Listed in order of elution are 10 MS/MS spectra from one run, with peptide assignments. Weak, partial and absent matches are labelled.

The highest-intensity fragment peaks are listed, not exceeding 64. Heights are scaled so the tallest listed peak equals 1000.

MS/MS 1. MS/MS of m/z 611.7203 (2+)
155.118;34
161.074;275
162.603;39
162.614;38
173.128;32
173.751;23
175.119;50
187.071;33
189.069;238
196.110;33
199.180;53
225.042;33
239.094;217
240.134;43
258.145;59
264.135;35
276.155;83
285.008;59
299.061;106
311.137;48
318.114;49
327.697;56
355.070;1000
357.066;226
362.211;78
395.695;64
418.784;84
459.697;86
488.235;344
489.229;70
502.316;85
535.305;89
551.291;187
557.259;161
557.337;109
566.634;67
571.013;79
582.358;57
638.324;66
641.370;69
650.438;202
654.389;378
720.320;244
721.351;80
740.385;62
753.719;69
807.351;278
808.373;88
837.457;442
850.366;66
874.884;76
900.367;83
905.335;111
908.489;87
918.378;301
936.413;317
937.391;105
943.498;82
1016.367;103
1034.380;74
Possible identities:
1. GMESYS(ph)PDEK (confidence 99%)
Explained peaks: 276.16 -> y2, 488.24 -> y4, 905.34 -> y7, 1034.38 -> y8, 189.07 -> b2, 318.11 -> b3, 258.15 -> y2-18, 557.26 -> y5-98, 720.32 -> y6-98, 807.35 -> y7-98, 936.41 -> y8-98, 1016.37 -> y8-18, 161.07 -> a2

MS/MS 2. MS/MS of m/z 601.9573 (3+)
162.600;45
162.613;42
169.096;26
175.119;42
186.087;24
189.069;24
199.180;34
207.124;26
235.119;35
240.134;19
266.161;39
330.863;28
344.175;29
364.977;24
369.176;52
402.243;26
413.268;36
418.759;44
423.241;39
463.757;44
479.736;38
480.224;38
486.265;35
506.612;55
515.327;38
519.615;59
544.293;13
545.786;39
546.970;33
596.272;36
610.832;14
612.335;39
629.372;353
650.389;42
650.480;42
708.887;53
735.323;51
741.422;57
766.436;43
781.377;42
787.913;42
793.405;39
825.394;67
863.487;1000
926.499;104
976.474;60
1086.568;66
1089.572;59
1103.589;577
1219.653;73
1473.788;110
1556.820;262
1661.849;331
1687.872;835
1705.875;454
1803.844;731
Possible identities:
1. MGTS(ph)KDLQPHNIVQR (confidence 90%)
2. MGT(ph)SKDLQPHNIVQR (confidence 5%)
The fragments leave the site open.
Explained peaks (first sequence): 175.12 -> y1, 402.24 -> y3, 515.33 -> y4, 629.37 -> y5, 766.44 -> y6, 863.49 -> y7, 1219.65 -> y10, 189.07 -> b2, 612.34 -> y5-17, 544.29 -> y9-17(2+), 708.89 -> y12-98(2+), 787.91 -> y14-98(2+), 596.27 -> precursor-17(3+), 1803.84 -> precursor

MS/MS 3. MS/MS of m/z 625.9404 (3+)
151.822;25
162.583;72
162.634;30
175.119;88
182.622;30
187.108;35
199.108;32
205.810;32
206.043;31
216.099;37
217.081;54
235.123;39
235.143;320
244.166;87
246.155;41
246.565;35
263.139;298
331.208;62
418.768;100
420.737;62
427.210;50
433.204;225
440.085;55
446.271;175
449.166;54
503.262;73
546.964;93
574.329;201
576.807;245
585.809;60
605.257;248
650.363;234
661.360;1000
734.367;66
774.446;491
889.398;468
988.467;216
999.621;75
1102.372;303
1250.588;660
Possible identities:
1. SRSGSES(ph)DSELSQSLAR (confidence 30%)
2. S(ph)RSGSESDSELSQSLAR (confidence 20%)
3. SRSGS(ph)ESDSELSQSLAR (confidence 20%)
4. SRS(ph)GSESDSELSQSLAR (confidence 10%)
The fragments leave the site open.
Explained peaks (first sequence): 175.12 -> y1, 246.16 -> y2, 446.27 -> y4, 574.33 -> y5, 661.36 -> y6, 774.45 -> y7, 1102.37 -> b10

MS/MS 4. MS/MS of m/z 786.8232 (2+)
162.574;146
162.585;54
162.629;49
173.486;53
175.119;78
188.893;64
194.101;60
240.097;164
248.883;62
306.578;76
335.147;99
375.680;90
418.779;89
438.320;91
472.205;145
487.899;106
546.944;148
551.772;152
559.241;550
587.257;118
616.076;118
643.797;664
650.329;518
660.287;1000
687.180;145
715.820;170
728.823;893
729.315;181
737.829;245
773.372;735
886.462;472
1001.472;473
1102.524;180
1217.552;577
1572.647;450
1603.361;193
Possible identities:
1. STS(ph)DTDLLTSHC(cam)R (confidence 90%)
2. S(ph)TSDTDLLTSHC(cam)R (confidence 5%)
The fragments leave the site open.
Explained peaks (first sequence): 175.12 -> y1, 335.15 -> y2, 472.21 -> y3, 559.24 -> y4, 660.29 -> y5, 773.37 -> y6, 886.46 -> y7, 1001.47 -> y8, 1102.52 -> y9, 551.77 -> y9(2+), 1217.55 -> y10, 687.18 -> b6, 643.80 -> y11-98(2+), 737.83 -> precursor-98(2+)

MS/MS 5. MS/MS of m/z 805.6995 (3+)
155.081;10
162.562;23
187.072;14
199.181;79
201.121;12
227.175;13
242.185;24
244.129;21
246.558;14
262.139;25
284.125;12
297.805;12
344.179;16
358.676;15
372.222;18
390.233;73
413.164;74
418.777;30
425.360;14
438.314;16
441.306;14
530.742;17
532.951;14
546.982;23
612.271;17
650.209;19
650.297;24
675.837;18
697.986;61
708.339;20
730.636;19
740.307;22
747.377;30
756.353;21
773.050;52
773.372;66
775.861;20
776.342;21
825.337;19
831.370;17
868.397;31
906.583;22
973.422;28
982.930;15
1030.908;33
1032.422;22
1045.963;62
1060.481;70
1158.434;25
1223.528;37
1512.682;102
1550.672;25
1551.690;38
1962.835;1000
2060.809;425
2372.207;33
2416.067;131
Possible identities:
1. LLKPGEEPTEYT(ph)DDEEVKDK (confidence 90%)
Explained peaks: 262.14 -> y2, 390.23 -> y3, 747.38 -> y6, 1158.43 -> y9, 2060.81 -> y17, 1030.91 -> y17(2+), 227.18 -> b2, 244.13 -> y2-18, 372.22 -> y3-18, 1060.48 -> y9-98, 530.74 -> y9-98(2+), 1223.53 -> y10-98, 612.27 -> y10-98(2+), 1550.67 -> y13-98, 775.86 -> y13-98(2+), 1962.84 -> y17-98, 1045.96 -> y18-98(2+), 199.18 -> a2, 773.05 -> precursor-98(3+), 155.08 -> int. PG, 187.07 -> int. GE, 242.19 -> int. LK, 284.13 -> int. PGE, 413.16 -> int. PGEE

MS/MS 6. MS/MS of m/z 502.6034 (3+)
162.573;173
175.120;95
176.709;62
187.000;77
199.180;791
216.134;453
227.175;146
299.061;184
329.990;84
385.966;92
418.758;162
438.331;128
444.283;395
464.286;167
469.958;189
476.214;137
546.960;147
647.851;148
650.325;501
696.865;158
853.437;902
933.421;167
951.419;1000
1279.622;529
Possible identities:
1. IIISKPEGGS(ph)PSIK (confidence 90%)
Explained peaks: 444.28 -> y4, 951.42 -> y9, 476.21 -> y9(2+), 1279.62 -> y12, 696.87 -> y13(2+), 227.18 -> b2, 853.44 -> y9-98, 199.18 -> a2, 216.13 -> int. SK

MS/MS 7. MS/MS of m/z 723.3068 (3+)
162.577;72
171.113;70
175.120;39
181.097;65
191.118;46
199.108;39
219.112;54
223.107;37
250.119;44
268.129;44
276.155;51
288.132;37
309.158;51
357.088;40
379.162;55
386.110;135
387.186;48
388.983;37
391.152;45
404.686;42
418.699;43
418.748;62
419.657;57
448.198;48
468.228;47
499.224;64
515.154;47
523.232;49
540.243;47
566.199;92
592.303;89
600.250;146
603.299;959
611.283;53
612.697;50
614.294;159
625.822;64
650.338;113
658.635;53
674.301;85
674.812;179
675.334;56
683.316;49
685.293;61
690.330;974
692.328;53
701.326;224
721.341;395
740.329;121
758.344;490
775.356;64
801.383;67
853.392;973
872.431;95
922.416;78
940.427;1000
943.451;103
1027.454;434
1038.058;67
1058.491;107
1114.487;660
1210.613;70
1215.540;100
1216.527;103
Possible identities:
1. FAS(ph)PTQSGPTSSSYSPTEEK (confidence 98%)
Explained peaks: 276.16 -> y2, 603.30 -> y5, 690.33 -> y6, 853.39 -> y7, 940.43 -> y8, 1027.45 -> y9, 1114.49 -> y10, 1215.54 -> y11, 219.11 -> b2, 386.11 -> b3, 387.19 -> y3-18, 922.42 -> y8-18, 288.13 -> b3-98, 566.20 -> b5-18, 614.29 -> b6-98, 701.33 -> b7-98, 758.34 -> b8-98, 191.12 -> a2, 171.11 -> int. PT-28, 181.10 -> int. PT-18, 199.11 -> int. PT

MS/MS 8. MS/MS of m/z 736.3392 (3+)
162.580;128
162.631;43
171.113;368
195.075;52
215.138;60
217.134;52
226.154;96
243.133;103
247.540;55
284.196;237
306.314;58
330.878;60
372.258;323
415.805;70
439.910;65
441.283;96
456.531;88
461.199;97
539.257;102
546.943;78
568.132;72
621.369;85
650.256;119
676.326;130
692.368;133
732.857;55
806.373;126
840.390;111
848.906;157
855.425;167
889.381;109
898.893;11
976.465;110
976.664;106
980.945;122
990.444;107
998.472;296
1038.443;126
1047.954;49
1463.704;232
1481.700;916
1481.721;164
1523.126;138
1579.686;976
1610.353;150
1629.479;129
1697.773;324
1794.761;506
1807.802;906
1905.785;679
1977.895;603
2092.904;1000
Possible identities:
1. LGLETNPFTDSKS(ph)PTS(ph)PKK (confidence 75%)
2. LGLETNPFTDSKSPT(ph)S(ph)PKK (confidence 10%)
The fragments leave the site open.
Explained peaks (first sequence): 372.26 -> y3, 539.26 -> y4, 1579.69 -> y13, 1794.76 -> y15, 171.11 -> b2, 284.20 -> b3, 441.28 -> y4-98, 806.37 -> y7-98, 1481.70 -> y13-98, 848.91 -> y15-98(2+), 889.38 -> y15-17(2+), 1905.79 -> y16-18, 998.47 -> y18-98(2+), 1038.44 -> y18-18(2+), 855.43 -> b8-17, 215.14 -> int. LE-28, 226.15 -> int. PK, 243.13 -> int. LE, 461.20 -> int. PFTD, 676.33 -> int. PFTDSK

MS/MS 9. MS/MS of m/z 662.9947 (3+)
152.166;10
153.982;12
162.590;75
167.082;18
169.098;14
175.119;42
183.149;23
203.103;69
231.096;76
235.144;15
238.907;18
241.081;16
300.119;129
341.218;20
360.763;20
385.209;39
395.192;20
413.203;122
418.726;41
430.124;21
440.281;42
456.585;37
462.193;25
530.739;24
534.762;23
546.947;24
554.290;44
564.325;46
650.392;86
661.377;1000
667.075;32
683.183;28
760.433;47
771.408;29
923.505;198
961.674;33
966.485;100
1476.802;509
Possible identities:
1. TES(ph)LPLSQQYVPFGGKR (confidence 90%)
2. TESLPLS(ph)QQYVPFGGKR (confidence 5%)
The fragments leave the site open.
Explained peaks (first sequence): 175.12 -> y1, 564.33 -> y5, 661.38 -> y6, 760.43 -> y7, 923.51 -> y8, 1476.80 -> y13, 231.10 -> b2, 300.12 -> b3-98, 413.20 -> b4-98, 966.49 -> b9-98, 203.10 -> a2, 554.29 -> int. PLSQQ

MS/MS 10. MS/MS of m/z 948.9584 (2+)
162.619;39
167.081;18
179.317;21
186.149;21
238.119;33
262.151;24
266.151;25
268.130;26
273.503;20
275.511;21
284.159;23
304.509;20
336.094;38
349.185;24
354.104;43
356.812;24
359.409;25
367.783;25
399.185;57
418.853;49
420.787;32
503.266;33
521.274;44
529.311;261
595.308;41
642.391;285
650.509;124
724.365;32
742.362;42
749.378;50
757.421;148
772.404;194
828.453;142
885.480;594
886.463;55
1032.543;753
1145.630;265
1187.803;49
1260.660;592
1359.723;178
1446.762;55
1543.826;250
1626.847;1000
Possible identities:
1. ATT(ph)PSVDLFGADLPAVSR (confidence 80%)
2. AT(ph)TPSVDLFGADLPAVSR (confidence 20%)
The fragments leave the site open.
Explained peaks (first sequence): 262.15 -> y2, 529.31 -> y5, 642.39 -> y6, 757.42 -> y7, 828.45 -> y8, 885.48 -> y9, 1032.54 -> y10, 1145.63 -> y11, 1260.66 -> y12, 1359.72 -> y13, 1446.76 -> y14, 1543.83 -> y15, 772.40 -> y15(2+), 354.10 -> b3, 1626.85 -> y16-98, 336.09 -> b3-18, 266.15 -> int. PSV-18, 284.16 -> int. PSV, 399.19 -> int. PSVD

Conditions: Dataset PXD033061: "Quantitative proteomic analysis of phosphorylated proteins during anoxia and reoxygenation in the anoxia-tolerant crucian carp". Species of origin: Carassius carassius. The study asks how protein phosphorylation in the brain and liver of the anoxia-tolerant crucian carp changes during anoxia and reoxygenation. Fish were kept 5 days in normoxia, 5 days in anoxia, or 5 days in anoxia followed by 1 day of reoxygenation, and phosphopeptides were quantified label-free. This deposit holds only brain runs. Experimental condition: material: brain; extract: phosphopeptides (TiO2 enrichment). Peptides were produced with trypsin as the protease. The mass spectrometer used for acquisition was Q Exactive.